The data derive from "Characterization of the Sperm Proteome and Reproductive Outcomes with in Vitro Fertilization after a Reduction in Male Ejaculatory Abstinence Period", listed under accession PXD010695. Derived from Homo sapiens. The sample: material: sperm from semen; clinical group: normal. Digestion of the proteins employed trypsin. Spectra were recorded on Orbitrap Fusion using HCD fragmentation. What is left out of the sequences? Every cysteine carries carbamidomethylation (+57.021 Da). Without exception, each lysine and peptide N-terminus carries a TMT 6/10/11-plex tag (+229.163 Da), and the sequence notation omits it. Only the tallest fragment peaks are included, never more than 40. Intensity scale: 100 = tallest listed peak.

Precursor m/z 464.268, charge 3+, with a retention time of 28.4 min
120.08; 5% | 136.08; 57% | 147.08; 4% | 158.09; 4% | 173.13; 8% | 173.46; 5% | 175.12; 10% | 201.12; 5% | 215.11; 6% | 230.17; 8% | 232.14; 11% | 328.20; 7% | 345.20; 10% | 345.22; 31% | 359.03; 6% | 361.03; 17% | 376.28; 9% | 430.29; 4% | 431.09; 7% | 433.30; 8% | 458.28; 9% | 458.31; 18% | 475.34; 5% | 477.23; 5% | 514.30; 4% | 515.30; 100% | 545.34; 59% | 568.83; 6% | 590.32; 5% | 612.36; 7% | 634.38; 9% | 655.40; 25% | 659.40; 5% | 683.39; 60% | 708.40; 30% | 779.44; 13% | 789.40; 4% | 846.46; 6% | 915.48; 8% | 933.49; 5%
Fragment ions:
175.12: y1 +R
232.14: y2 +G
345.22: y3 +L
458.31: y4 +I
545.34: y5 +S
708.40: y6 +Y
779.44: y7 +A
345.20: b1 +D
458.28: b2 +L
515.30: b3 +G
612.36: b4 +P
683.39: b5 +A
846.46: b6 +Y
933.49: b7 +S
158.09: y1-NH3
215.11: y2-NH3
328.20: y3-NH3
915.48: b7-H2O
430.29: a2
655.40: a5
173.13: SI-CO internal
201.12: SI internal
136.08: immonium Y
230.17: whole tag
Proposed peptide: DLGPAYSILGR
Assignment confidence: 0.99
Could also be: nothing close
Mods: only the fixed ones
Formula: C60[13C]4H104N15[15N]O18
Cleavages seen: 10 of 10
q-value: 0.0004
From protein: Ciliary microtubule associated protein 1A (CIMAP1A, Q96PU9)
Position in protein: 82-92
Measured neutral mass: 1389.782 Da